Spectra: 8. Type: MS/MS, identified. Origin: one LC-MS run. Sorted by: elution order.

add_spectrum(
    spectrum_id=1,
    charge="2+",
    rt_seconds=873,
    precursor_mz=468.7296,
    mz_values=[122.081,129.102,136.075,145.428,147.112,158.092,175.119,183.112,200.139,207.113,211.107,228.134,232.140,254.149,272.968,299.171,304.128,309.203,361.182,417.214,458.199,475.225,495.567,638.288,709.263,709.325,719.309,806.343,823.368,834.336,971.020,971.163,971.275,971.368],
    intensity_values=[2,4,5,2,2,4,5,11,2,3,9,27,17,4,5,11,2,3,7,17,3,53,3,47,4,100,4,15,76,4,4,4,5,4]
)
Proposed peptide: INAYNEGR, probability 99%
Mods: none | Precursor neutral mass: 935.445 Da
Fragment ions: y(1) (175.119); y(2) (232.140); y(3) (361.182); y(4) (475.225); y(5) (638.288); y(6) (709.325); y(7) (823.368); b(2) (228.134); b(3) (299.171); y(1)-NH3 (158.092); y(4)-NH3 (458.199); y(7)-NH3 (806.343); b(2)-NH3 (211.107); a(2) (200.139); imm(Y) (136.075)

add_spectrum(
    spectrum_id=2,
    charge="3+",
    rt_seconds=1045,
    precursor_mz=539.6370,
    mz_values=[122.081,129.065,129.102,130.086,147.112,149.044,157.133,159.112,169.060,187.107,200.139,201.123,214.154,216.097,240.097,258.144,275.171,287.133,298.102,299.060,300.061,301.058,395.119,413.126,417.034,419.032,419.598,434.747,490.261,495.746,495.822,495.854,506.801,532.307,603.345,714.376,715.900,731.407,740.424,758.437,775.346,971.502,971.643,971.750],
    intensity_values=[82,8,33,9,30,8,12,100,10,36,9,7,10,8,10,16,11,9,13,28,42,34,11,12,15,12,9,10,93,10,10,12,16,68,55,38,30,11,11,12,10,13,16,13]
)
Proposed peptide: SVAKLTGTQQLSQQK, probability 99%
Mods: none | Precursor neutral mass: 1615.889 Da
Fragment ions: y(1) (147.112); y(2) (275.171); y(4) (490.261); y(5) (603.345); y(6) (731.407); y(13)²⁺ (715.900); b(2) (187.107); b(3) (258.144); b(8) (758.437); y(1)-H2O (129.102); y(1)-NH3 (130.086); y(6)-NH3 (714.376); b(8)-H2O (740.424); b(9)-H2O²⁺ (434.747); a(2) (159.112); int. AK (200.139); int. LS (201.123); int. SQ (216.097); int. GTQ (287.133)

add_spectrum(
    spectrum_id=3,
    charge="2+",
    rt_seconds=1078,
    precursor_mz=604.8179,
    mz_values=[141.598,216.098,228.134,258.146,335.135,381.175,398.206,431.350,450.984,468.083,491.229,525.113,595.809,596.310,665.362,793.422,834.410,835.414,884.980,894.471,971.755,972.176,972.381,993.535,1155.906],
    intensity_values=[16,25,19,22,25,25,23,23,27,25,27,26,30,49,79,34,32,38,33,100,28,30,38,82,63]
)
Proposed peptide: QSVTQLNYQK, probability 90%
Mods: none | Precursor neutral mass: 1207.621 Da
Fragment ions: y(5) (665.362); y(6) (793.422); y(7) (894.471); y(8) (993.535); b(2) (216.098); y(2)-NH3 (258.146); b(4)-H2O (398.206); precursor-H2O²⁺ (595.809); precursor-NH3²⁺ (596.310); int. LN (228.134)

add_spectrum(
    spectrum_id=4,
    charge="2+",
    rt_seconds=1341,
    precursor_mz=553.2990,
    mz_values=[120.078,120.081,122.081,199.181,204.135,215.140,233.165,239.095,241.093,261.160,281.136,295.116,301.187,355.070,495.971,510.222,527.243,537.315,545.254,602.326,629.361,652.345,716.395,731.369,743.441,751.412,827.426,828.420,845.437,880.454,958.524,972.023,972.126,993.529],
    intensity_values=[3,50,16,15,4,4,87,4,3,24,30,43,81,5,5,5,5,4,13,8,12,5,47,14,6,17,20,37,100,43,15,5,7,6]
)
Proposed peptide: FLESTNLPGK, probability 99%
Mods: none | Precursor neutral mass: 1104.583 Da
Fragment ions: y(2) (204.135); y(3) (301.187); y(6) (629.361); y(7) (716.395); y(8) (845.437); y(9) (958.524); b(2) (261.160); y(8)-H2O (827.426); a(2) (233.165); imm(F) (120.081)

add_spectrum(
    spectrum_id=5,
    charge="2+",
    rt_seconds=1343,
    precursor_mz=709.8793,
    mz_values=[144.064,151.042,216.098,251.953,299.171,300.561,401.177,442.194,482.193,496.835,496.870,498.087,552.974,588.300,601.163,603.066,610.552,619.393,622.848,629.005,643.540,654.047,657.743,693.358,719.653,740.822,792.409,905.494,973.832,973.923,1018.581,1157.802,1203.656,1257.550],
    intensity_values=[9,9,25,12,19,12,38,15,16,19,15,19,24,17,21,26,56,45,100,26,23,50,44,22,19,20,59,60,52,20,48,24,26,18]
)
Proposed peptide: SQNALILQETSSK, probability 90%
Mods: none | Precursor neutral mass: 1417.744 Da
Fragment ions: y(7) (792.409); y(8) (905.494); y(9) (1018.581); y(11) (1203.656); b(2) (216.098); b(4) (401.177); int. NAL (299.171)

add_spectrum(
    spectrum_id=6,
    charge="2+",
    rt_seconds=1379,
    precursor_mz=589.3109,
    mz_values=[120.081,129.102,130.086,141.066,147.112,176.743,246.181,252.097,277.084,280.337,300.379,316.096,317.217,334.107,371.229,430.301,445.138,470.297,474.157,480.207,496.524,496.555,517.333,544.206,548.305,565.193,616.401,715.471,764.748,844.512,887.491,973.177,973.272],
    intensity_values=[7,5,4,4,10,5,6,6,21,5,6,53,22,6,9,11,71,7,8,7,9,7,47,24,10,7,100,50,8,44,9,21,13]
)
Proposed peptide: EGM[Oxidation]EVVSIAVK, probability 99%
Mods: oxidation on M3 | Precursor neutral mass: 1176.607 Da
Fragment ions: y(1) (147.112); y(2) (246.181); y(3) (317.217); y(4) (430.301); y(5) (517.333); y(6) (616.401); y(7) (715.471); y(8) (844.512); b(3) (334.107); y(1)-H2O (129.102); y(1)-NH3 (130.086); b(3)-H2O (316.096); b(4)-H2O (445.138); b(5)-H2O (544.206); int. M[Oxidation]E (277.084); int. VSIA (371.229)

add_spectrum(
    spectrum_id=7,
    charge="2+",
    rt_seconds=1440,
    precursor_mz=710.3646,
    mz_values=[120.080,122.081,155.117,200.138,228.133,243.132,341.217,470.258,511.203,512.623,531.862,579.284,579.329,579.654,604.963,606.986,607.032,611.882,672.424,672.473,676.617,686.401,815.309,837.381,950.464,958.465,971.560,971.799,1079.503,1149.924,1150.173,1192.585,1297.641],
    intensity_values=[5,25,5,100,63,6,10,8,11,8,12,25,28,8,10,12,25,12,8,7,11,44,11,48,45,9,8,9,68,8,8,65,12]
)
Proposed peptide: NIIEIQEQYNR, probability 90%
Mods: none | Precursor neutral mass: 1418.715 Da
Fragment ions: y(6) (837.381); y(7) (950.464); y(8) (1079.503); y(9) (1192.585); b(2) (228.133); b(3) (341.217); b(4) (470.258); a(2) (200.138); int. IE (243.132)

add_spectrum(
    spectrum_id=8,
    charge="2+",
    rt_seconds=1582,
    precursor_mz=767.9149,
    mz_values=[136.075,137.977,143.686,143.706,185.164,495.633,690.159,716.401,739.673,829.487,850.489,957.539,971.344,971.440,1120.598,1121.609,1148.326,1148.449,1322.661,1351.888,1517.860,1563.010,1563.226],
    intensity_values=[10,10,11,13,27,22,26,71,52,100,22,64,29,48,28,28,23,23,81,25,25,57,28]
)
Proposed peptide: VLSDYQLSNQVLR, probability 90%
Mods: none | Precursor neutral mass: 1533.815 Da
Fragment ions: y(6) (716.401); y(7) (829.487); y(8) (957.539); y(9) (1120.598); y(11) (1322.661); a(2) (185.164); imm(Y) (136.075); y(9) iso1 (1121.609)

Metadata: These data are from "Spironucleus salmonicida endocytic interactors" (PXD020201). Source species: Spironucleus salmonicida. Sample conditions: extract: native anti-HA co-immunoprecipitation eluate. Proteolytic enzyme: trypsin. Instrument for these spectra: Orbitrap Fusion Lumos.